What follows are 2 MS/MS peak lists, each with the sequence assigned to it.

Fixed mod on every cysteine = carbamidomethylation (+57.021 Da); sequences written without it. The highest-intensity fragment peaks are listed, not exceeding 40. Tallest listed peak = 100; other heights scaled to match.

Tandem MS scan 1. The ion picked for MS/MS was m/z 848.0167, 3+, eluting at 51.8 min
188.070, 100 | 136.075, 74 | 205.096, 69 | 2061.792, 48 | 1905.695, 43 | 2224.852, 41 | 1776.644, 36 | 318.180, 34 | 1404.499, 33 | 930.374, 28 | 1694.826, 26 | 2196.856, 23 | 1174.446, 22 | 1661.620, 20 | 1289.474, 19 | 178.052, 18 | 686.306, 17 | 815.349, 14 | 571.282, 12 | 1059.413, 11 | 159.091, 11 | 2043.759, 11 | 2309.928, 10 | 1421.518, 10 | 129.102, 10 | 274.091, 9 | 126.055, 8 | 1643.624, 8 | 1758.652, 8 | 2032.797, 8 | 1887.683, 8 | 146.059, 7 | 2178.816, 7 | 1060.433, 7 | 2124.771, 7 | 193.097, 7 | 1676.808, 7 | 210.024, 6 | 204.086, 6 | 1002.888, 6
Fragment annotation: imm Y at 136.08, imm W at 159.09, y1 at 205.10, y2 at 318.18, b5 at 571.28, b6 at 686.31, b7 at 815.35, b8 at 930.37, b17 2+ at 1002.89, b9 at 1059.41, b10 at 1174.45, b11 at 1289.47, b12 at 1404.50, b14-H2O at 1643.62, b14 at 1661.62, b15-H2O at 1758.65, b15 at 1776.64, b16-H2O at 1887.68, b16 at 1905.70, b18-H2O at 2043.76, b18 at 2061.79, a19 at 2196.86, b19 at 2224.85
Candidate peptides:
#1 AVREDDEDEDDDKEDEVGYIW 0.99
PTMs: none; Protein: Testican-1 (Spock1, Q62288); Protein positions: 422-442

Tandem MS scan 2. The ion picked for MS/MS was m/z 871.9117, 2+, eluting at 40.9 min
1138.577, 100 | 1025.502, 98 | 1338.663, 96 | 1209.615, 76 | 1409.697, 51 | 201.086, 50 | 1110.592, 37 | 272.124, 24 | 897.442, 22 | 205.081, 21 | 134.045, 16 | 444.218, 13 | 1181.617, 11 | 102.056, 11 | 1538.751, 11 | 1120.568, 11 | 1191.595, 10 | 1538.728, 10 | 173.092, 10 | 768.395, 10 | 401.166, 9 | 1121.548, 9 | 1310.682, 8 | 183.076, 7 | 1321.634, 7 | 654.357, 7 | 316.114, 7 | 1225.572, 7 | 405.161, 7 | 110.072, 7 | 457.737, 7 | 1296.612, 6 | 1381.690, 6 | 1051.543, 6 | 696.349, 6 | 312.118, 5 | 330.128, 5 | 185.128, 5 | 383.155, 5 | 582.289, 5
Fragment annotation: imm E at 102.06, y1 at 134.05, AE-CO internal at 173.09, AE-H2O internal at 183.08, IA internal at 185.13, AE internal at 201.09, y2 at 205.08, AEA internal at 272.12, EAE-H2O internal at 312.12, y3-H2O at 316.11, EAE internal at 330.13, AEAE internal at 401.17, y4 at 405.16, b4 at 444.22, PLNEQ internal at 582.29, b6 at 654.36, b13-H2O 2+ at 696.35, b7 at 768.40, b8 at 897.44, b9 at 1025.50, a10 at 1110.59, b10-H2O at 1120.57, b10-NH3 at 1121.55, b10 at 1138.58, a11 at 1181.62, b11-H2O at 1191.60, b11 at 1209.62, b12-NH3 at 1321.63, b12 at 1338.66, b13 at 1409.70, b14 at 1538.75
Candidate peptides:
#1 SAERPLNEQIAEAEAD 0.99
PTMs: none; Protein: Secretogranin-3 (Scg3, P47867); Protein positions: 40-55

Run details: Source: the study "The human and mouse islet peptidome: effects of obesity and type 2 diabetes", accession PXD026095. Organisms in this study: Homo sapiens and Mus musculus. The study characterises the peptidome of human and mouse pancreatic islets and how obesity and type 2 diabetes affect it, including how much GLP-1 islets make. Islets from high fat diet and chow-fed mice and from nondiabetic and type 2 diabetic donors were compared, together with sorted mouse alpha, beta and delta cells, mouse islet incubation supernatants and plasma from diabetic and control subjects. Enzyme field: none; sample not digested. These spectra were measured on Q Exactive.